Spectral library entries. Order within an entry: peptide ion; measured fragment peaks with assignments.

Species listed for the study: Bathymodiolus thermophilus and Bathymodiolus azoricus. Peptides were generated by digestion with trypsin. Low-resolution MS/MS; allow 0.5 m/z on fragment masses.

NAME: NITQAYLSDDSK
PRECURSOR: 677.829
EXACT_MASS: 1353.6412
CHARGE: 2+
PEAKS
200.2 [7%] <a2>
228.1 [10%] <b2>
234.1 [3%] <y2>
329.3 [5%] <b3>
361.3 [3%]
362.4 [4%]
439.1 [3%] <b4-H2O>
463.7 [3%]
464.4 [16%] <y4>
511.3 [7%] <b5-NH3>
514.3 [3%]
528.3 [14%] <b5>
545.1 [3%]
551.4 [31%] <y5>
554.9 [3%]
555.8 [3%]
563.5 [4%]
564.5 [12%] <y10++>
568.8 [3%]
613.3 [3%]
620.9 [3%] <y11++>
626.2 [5%]
632.5 [5%]
633.6 [3%]
644.6 [3%]
646.5 [5%]
650.4 [3%]
651.4 [4%]
656.2 [4%]
657.2 [4%]
659.8 [15%]
660.6 [18%]
661.7 [5%]
662.5 [5%]
663.8 [6%]
664.4 [20%] <y6>
665.4 [3%] <y6 M+1>
666.3 [3%]
668.3 [28%]
669.0 [61%] <prec-H2O++>
691.3 [8%] <b6>
745.3 [3%]
748.5 [4%]
769.2 [3%]
783.8 [3%]
786.5 [3%] <b7-H2O>
787.4 [9%] <b7-NH3>
804.3 [17%] <b7>
826.8 [3%]
827.4 [32%] <y7>
830.3 [4%]
861.5 [5%]
873.3 [4%]
874.5 [4%] <b8-NH3>
891.4 [12%] <b8>
898.4 [23%] <y8>
974.9 [3%]
1006.4 [6%] <b9>
1009.7 [4%]
1026.6 [18%] <y9>
1121.3 [4%]
1127.5 [100%] <y10>
1128.6 [6%] <y10 M+1>
1208.4 [3%] <b11>
Probability correct: 0.99

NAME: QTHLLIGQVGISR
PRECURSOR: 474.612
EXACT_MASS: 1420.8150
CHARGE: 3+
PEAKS
262.3 [8%] <y2>
345.1 [9%]
361.6 [9%]
375.4 [11%] <y3>
398.5 [26%]
407.3 [8%]
408.5 [9%]
411.5 [14%]
430.2 [8%]
431.5 [30%]
432.3 [100%] <y4>
433.3 [15%] <y4 M+1>
436.2 [8%]
437.3 [9%]
438.4 [7%]
439.3 [7%]
440.3 [7%]
446.2 [32%] <b8++>
453.4 [13%]
456.3 [19%]
457.3 [12%]
458.5 [14%]
460.0 [11%]
462.2 [30%] <b4-H2O>
463.1 [24%]
464.8 [18%]
465.7 [39%]
467.9 [46%]
481.9 [16%]
487.1 [49%] <b9-H2O++>
495.7 [55%] <b9++>
496.5 [12%]
510.5 [14%]
515.4 [8%]
524.4 [11%] <b10++>
531.0 [20%]
531.6 [18%]
551.1 [8%]
552.1 [9%]
564.0 [15%]
576.2 [7%]
580.7 [14%]
587.2 [10%]
589.0 [10%]
593.4 [10%] <b5>
595.8 [7%]
596.8 [7%]
597.6 [10%]
600.5 [10%]
603.6 [8%]
609.8 [7%]
610.9 [7%]
620.4 [7%]
624.7 [7%] <b12++>
647.6 [7%] <y12++>
657.5 [11%]
659.5 [9%] <y6>
689.4 [8%]
763.5 [17%] <b7>
764.5 [8%] <b7 M+1>
802.5 [10%]
818.4 [17%]
819.4 [7%]
891.6 [9%] <b8>
Probability correct: 0.99

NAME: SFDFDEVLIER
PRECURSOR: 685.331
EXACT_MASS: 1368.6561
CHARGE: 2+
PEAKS
207.2 [12%] <a2>
235.2 [7%] <b2>
304.2 [26%] <y2>
350.2 [12%] <b3>
417.3 [54%] <y3>
469.2 [6%] <a4>
497.2 [9%] <b4>
530.4 [53%] <y4>
576.4 [9%]
609.3 [13%]
612.3 [12%] <b5>
614.8 [7%]
619.2 [7%]
628.6 [7%]
629.5 [21%] <y5>
634.8 [7%]
641.7 [6%]
650.3 [8%]
651.2 [5%]
654.3 [6%]
657.7 [6%]
664.4 [9%]
665.1 [6%]
667.2 [17%]
668.4 [6%]
669.6 [6%]
670.6 [6%]
672.4 [6%]
673.2 [11%]
675.6 [17%]
676.4 [33%] <prec-H2O++>
721.5 [11%]
723.1 [15%]
739.2 [6%]
741.3 [12%] <b6>
758.4 [27%] <y6>
766.6 [7%]
770.0 [6%]
776.0 [12%]
786.5 [13%]
789.3 [6%]
804.0 [6%]
807.6 [6%]
822.2 [17%]
825.4 [12%]
839.6 [8%]
840.3 [32%] <b7>
841.6 [5%]
851.2 [6%]
873.5 [35%] <y7>
888.5 [5%]
912.5 [6%]
918.7 [6%]
921.6 [100%]
925.1 [6%]
934.5 [7%]
935.3 [26%]
947.2 [6%]
953.3 [33%] <b8>
1020.6 [27%] <y8>
1048.4 [10%] <b9-H2O>
1066.4 [24%] <b9>
1135.5 [62%] <y9>
1195.3 [10%] <b10>
Probability correct: 0.90

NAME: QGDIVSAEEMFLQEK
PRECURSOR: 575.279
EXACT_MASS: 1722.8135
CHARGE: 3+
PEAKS
276.3 [15%] <y2>
386.3 [24%] <y3-H2O or a4>
387.4 [13%]
398.4 [13%] <y6++>
400.7 [11%] <b8++>
404.3 [55%] <y3>
462.9 [10%] <y7++>
465.2 [16%] <b9++>
475.5 [12%]
496.3 [10%] <b5-NH3>
500.3 [12%] <y4-NH3>
510.3 [10%]
513.3 [30%] <b5>
517.3 [44%] <y4>
518.6 [22%]
527.1 [14%] <y8++>
530.3 [10%]
531.0 [39%] <b10++>
543.3 [12%]
554.3 [19%]
555.1 [15%]
556.3 [14%]
557.4 [28%]
558.5 [23%]
562.2 [19%]
563.2 [73%] <y9++>
564.0 [24%]
565.5 [52%]
566.5 [21%]
568.5 [12%]
586.5 [12%]
595.3 [18%]
604.1 [51%] <b11++>
604.7 [11%]
606.4 [18%] <y10++>
617.3 [12%]
635.4 [10%]
643.4 [11%]
646.3 [11%] <y5-H2O>
651.6 [18%]
660.8 [100%] <b12++>
664.4 [62%] <y5>
678.9 [26%]
679.8 [13%]
703.7 [10%]
704.6 [12%]
717.5 [13%]
725.1 [13%] <b13++>
726.2 [10%]
747.4 [17%]
748.2 [11%]
755.3 [12%]
756.4 [12%]
768.8 [16%]
769.8 [22%] <y13++>
776.5 [11%]
789.4 [38%] <b14++>
795.5 [24%] <y6>
800.4 [11%] <b8>
924.4 [11%] <y7>
929.4 [62%] <b9>
963.5 [11%]
1060.4 [32%] <b10>
1207.3 [29%] <b11>
Probability correct: 0.99